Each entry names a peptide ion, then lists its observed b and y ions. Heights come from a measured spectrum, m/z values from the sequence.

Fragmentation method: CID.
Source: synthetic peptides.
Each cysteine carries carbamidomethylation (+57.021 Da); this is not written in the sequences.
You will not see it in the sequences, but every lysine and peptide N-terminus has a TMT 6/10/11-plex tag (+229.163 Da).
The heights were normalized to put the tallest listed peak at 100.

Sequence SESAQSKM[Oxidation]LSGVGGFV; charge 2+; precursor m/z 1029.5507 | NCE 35
317.202 1 b(1)
379.198 1 y(4)
446.245 12 b(2)
478.266 1 y(5)
533.277 9 b(3)
535.287 3 y(6)
604.314 9 b(4)
622.320 7 y(7)
662.353 10 b(8) 2+
718.895 15 b(9) 2+
727.897 2 y(12) 2+
732.373 21 b(5)
735.404 4 y(8)
762.411 25 b(10) 2+
763.416 2 y(13) 2+
790.921 41 b(11) 2+
806.932 2 y(14) 2+
819.405 12 b(6)
840.456 100 b(12) 2+
868.966 35 b(13) 2+
871.453 1 y(15) 2+
882.439 3 y(9)
897.477 50 b(14) 2+
971.011 66 b(15) 2+
1176.662 19 b(7)
1239.697 4 y(10)
1323.698 5 b(8)
1326.729 8 y(11)
1436.782 8 b(9)
1454.787 4 y(12)
1523.814 6 b(10)
1525.825 4 y(13)
1580.835 1 b(11)
1612.857 9 y(14)
1679.904 2 b(12)
1741.899 2 y(15)

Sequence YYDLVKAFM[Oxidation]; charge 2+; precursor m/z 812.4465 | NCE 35
313.122 1 y(2)
393.234 9 b(1)
477.288 3 y(6) 2+
556.297 9 b(2)
620.871 46 b(6) 2+
656.389 62 b(7) 2+
671.324 87 b(3)
729.924 100 b(8) 2+
741.417 13 y(4)
784.408 17 b(4)
840.485 6 y(5)
883.476 20 b(5)
953.569 45 y(6)
1068.596 6 y(7)
1231.659 11 y(8)
1240.734 3 b(6)
1311.771 1 b(7)

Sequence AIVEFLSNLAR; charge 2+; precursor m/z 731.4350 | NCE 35
246.156 2 y(2)
301.207 65 b(1)
359.240 3 y(3)
414.291 71 b(2)
473.283 7 y(4)
513.360 49 b(3)
560.315 26 y(5)
642.402 92 b(4)
673.399 19 y(6)
789.471 70 b(5)
820.468 82 y(7)
902.555 41 b(6)
949.510 70 y(8)
989.587 18 b(7)
1048.579 100 y(9)
1103.630 22 b(8)
1161.663 72 y(10)
1216.714 21 b(9)
1287.751 29 b(10)

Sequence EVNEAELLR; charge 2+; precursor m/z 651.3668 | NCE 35
288.203 3 y(2)
359.213 28 b(1)
401.287 40 y(3)
458.281 14 b(2)
472.264 1 y(8) 2+
530.330 4 y(4)
572.324 27 b(3)
601.367 56 y(5)
701.367 52 b(4)
730.409 8 y(6)
772.404 19 b(5)
844.452 22 y(7)
901.446 100 b(6)
943.521 37 y(8)
1014.531 51 b(7)
1127.615 32 b(8)

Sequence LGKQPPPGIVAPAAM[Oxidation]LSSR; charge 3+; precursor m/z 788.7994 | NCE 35
379.270 6 b(3) 2+
443.300 71 b(4) 2+
462.267 6 y(4)
491.826 29 b(5) 2+
540.352 12 b(6) 2+
617.390 29 b(8) 2+
673.932 47 b(9) 2+
691.877 24 y(14) 2+
723.466 53 b(10) 2+
740.403 41 y(15) 2+
757.534 76 b(3)
758.984 65 b(11) 2+
848.429 47 y(8)
885.592 100 b(4)
919.467 24 y(9)
1011.572 12 y(18) 2+
1018.535 24 y(10)
1285.693 12 y(13)
1382.746 6 y(14)
1479.799 6 y(15)

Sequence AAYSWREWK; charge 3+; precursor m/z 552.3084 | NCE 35
188.642 6 y(1) 2+
281.681 3 y(2) 2+
301.207 21 b(1)
372.244 26 b(2)
376.276 97 y(1)
424.253 6 y(4) 2+
482.764 58 b(6) 2+
517.293 29 y(5) 2+
535.308 50 b(3)
547.285 2 b(7) 2+
560.809 8 y(6) 2+
562.355 100 y(2)
622.340 88 b(4)
640.325 16 b(8) 2+
642.340 24 y(7) 2+
677.859 62 y(8) 2+
691.398 94 y(3)
808.419 21 b(5)
847.499 1 y(4)
964.520 2 b(6)
1033.578 1 y(5)
1093.563 2 b(7)
1120.610 2 y(6)

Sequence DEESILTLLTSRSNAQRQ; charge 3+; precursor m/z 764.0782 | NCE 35
345.197 24 b(1)
474.240 19 b(2)
502.273 10 y(4)
603.282 24 b(3)
616.316 10 y(5)
687.876 5 y(12) 2+
690.314 48 b(4)
703.348 33 y(6)
744.418 14 y(13) 2+
794.443 19 b(12) 2+
800.960 10 y(14) 2+
803.398 86 b(5)
837.959 5 b(13) 2+
844.476 52 y(15) 2+
859.449 10 y(7)
894.981 29 b(14) 2+
908.997 62 y(16) 2+
916.482 52 b(6)
930.499 33 b(15) 2+
973.519 100 y(17) 2+
994.529 48 b(16) 2+
1017.530 29 b(7)
1072.579 5 b(17) 2+
1130.614 10 b(8)
1243.698 10 b(9)

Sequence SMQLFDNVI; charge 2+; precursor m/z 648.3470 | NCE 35
576.301 33 b(3)
689.385 100 b(4)
836.454 100 b(5)
1065.524 100 b(7)

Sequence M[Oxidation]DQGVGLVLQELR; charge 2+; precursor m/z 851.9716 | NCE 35
288.203 22 y(2)
377.206 7 b(1)
417.246 5 y(3)
492.233 37 b(2)
545.304 8 y(4)
658.388 1 y(5)
663.872 3 y(12) 2+
677.313 5 b(4)
757.457 4 y(6)
776.381 1 b(5)
833.402 8 b(6)
870.541 5 y(7)
927.562 33 y(8)
946.487 11 b(7)
1026.631 7 y(9)
1045.555 18 b(8)
1083.652 23 y(10)
1158.639 11 b(9)
1211.711 100 y(11)
1286.698 5 b(10)
1326.738 18 y(12)
1415.740 18 b(11)
1528.824 9 b(12)

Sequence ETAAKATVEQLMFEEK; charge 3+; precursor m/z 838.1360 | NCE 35
359.213 4 b(1)
376.276 13 y(1)
460.260 3 b(2)
480.300 10 b(5) 2+
505.318 15 y(2)
515.818 9 b(6) 2+
531.298 3 b(3)
566.342 20 b(7) 2+
602.335 7 b(4)
615.877 24 b(8) 2+
634.361 17 y(3)
680.398 41 b(9) 2+
741.889 1 y(10) 2+
744.427 100 b(10) 2+
781.429 39 y(4)
800.969 80 b(11) 2+
866.489 40 b(12) 2+
912.470 39 y(5)
940.024 16 b(13) 2+
956.037 5 y(12) 2+
959.593 2 b(5)
991.555 6 y(13) 2+
1004.545 21 b(14) 2+
1025.554 15 y(6)
1027.074 9 y(14) 2+
1030.630 2 b(6)
1069.066 19 b(15) 2+
1077.598 14 y(15) 2+
1131.677 2 b(7)
1153.612 9 y(7)
1230.746 2 b(8)
1282.655 9 y(8)
1359.788 3 b(9)
1381.724 3 y(9)
1482.771 2 y(10)
1487.847 1 b(10)
1553.808 2 y(11)

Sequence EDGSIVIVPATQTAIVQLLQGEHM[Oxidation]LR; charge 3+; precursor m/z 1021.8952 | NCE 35
359.213 2 b(1)
435.238 4 y(3)
474.240 11 b(2)
500.256 4 y(8) 2+
556.798 2 y(9) 2+
572.297 6 y(4)
618.293 11 b(4)
620.827 2 y(10) 2+
670.361 4 y(11) 2+
701.340 11 y(5)
726.903 6 y(12) 2+
731.377 11 b(5)
758.361 20 y(6)
762.422 13 y(13) 2+
812.946 7 y(14) 2+
830.446 24 b(6)
886.420 19 y(7)
927.499 6 y(16) 2+
943.530 35 b(7)
963.017 13 y(17) 2+
999.504 100 y(8)
1011.544 9 y(18) 2+
1042.598 81 b(8)
1061.078 9 y(19) 2+
1112.588 11 y(9)
1117.620 4 y(20) 2+
1139.651 4 b(9)
1167.154 13 y(21) 2+
1210.688 7 b(10)
1223.696 7 y(22) 2+
1240.647 20 y(10)
1267.212 4 y(23) 2+
1295.723 17 y(24) 2+
1311.736 2 b(11)
1315.224 9 b(23) 2+
1339.715 15 y(11)
1353.236 6 y(25) 2+
1388.741 7 b(24) 2+
1439.794 4 b(12)
1445.283 15 b(25) 2+
1452.799 13 y(12)
1523.836 6 y(13)
1540.842 4 b(13)
1611.879 2 b(14)
1624.884 2 y(14)
1724.963 6 b(15)
1824.032 2 b(16)